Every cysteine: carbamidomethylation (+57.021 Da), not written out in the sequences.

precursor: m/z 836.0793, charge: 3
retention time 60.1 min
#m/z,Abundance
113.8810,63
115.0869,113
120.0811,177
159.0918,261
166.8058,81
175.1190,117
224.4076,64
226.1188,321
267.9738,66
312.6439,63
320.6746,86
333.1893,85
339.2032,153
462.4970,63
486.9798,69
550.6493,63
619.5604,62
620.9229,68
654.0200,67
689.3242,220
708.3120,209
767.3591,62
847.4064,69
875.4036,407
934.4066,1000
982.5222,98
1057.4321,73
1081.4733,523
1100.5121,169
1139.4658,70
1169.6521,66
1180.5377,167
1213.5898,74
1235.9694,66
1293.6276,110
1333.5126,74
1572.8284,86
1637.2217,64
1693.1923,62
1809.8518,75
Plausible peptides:
  RTTSGGEWPQILVFPEGTCTNR 90%
Modifications: only the fixed ones
Formula: C108H168N32O35S
Calculated mass: 2505.2071 Da
Precursor error: +3.6 ppm
Share of listed intensity explained: 70%
Bonds covered: 9 of 21
Source protein: Lysophosphatidylcholine acyltransferase 2 (LPCAT2, Q7L5N7)
Residues: 205-226
Taxon: Homo sapiens
Measured neutral mass: 2505.216 Da
Peak labels: imm(F) at 120.0811 | imm(W) at 159.0918 | y1 at 175.1190 | internal PQ at 226.1188 | internal PQI at 339.2032 | b7 at 689.3242 | y6 at 708.3120 | a8 at 847.4064 | b8 at 875.4036 | y8 at 934.4066 | y9 at 1081.4733 | b10 at 1100.5121 | y10 at 1180.5377 | b11 at 1213.5898 | y11 at 1293.6276 | b14 at 1572.8284

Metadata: Source organism: Homo sapiens. Digestion enzyme: trypsin. Fragmentation by HCD.